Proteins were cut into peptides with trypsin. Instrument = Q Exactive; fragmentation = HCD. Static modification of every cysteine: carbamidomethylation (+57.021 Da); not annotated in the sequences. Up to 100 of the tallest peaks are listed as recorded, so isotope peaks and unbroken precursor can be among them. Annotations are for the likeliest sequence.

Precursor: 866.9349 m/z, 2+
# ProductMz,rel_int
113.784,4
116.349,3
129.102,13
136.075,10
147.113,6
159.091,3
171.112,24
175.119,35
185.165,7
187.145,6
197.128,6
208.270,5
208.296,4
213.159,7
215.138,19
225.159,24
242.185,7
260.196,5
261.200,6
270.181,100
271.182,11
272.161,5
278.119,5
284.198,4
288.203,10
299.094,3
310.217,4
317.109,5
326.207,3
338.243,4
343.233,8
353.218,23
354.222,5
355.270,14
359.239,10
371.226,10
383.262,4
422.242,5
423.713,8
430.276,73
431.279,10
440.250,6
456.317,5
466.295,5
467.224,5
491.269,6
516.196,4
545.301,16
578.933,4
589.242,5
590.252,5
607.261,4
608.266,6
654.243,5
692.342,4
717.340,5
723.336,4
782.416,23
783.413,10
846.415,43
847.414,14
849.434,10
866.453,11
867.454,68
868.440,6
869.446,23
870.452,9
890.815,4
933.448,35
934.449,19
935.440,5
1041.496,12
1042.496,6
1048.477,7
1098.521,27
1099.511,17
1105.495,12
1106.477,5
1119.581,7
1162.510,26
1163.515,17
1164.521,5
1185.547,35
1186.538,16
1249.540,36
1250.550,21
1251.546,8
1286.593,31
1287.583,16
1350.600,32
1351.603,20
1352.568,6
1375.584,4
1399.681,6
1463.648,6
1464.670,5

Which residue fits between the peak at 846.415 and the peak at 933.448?
Here the gap is 87.033, a match for serine (S) with its residue mass of 87.032.

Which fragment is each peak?
b3 270.181
y4 430.276
y8 846.415
y13 1249.540
y13-CH4SO 1185.547
y1 175.119
y9 933.448
y14 1350.600
y14-CH4SO 1286.593
y12-CH4SO 1098.521
y12 1162.510
b2 171.112
b10-H2O 869.446
b9-H2O 782.416
y13 M+1 1250.550
y14 M+1 1351.603
y9 M+1 934.449
internal LT 215.138
y12 M+1 1163.515
y5 545.301
a4 355.270
y8 M+1 847.414
y11 1105.495
y11-CH4SO 1041.496
b3 M+1 271.182
internal GVLT 371.226
y4 M+1 431.279
b9-H2O M+1 783.413
y3 359.239
y2 288.203
b10-H2O M+1 870.452
y13 M+2 1251.546
a3 242.185
internal VL-CO 185.165
internal VL 213.159
y10 1048.477
y15 1463.648
internal LT-H2O 197.128
y11-CH4SO M+1 1042.496
internal LT-CO 187.145
y15-CH4SO 1399.681
y12 M+2 1164.521
internal SGGD 317.109
b5-H2O 466.295
y9++ 467.224
y6 692.342
y15-H2O++ 723.336
b4 383.262

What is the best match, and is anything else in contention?
IGVLTSGGDSPGM(+15.99)N(+0.98)AAIR
Est. probability: 85%
Competing matches: IGVLTSGGDSP(+15.99)GMN(+0.98)AAIR 15%
Localization is not certain.

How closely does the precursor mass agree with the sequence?
+5.2 ppm, based on a calculated m/z of 866.9304.